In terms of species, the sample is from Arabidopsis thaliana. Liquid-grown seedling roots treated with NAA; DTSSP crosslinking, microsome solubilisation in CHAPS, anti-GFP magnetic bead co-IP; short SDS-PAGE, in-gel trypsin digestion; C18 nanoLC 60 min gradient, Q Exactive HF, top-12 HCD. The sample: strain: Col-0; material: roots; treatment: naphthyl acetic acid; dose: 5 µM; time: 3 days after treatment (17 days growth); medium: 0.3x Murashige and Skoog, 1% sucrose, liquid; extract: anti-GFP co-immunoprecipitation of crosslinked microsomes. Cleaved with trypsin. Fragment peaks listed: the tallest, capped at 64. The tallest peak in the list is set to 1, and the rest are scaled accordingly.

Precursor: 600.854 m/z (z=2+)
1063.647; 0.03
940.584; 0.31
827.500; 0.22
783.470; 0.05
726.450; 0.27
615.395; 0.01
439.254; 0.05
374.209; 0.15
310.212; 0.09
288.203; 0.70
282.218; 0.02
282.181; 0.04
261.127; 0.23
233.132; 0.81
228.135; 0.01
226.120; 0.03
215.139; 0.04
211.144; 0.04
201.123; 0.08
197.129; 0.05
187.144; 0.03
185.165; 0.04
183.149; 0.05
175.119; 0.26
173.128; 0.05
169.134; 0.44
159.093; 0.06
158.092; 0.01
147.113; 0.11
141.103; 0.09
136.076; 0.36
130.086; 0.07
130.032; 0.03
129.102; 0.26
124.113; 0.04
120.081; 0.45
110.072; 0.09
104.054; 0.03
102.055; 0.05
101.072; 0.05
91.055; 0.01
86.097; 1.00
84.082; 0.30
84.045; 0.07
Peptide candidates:
  M(+15.99)IITPLLDIR (confident)
Chemical formula: C54H97N13O15S
Theoretical neutral mass: 1199.6948 Da
Bonds covered: 5 of 9
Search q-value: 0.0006
Peaks accounted for:
86.097 imm L/I
104.054 imm M
158.092 y1-NH3
175.119 y1
183.149 internal PL-CO
187.144 internal IT-CO
197.129 b2-CH4SO
211.144 internal PL
215.139 internal IT
233.132 a2
261.127 b2
288.203 y2
310.212 b3-CH4SO
374.209 b3
439.254 internal PLLD
726.450 y6
827.500 y7
940.584 y8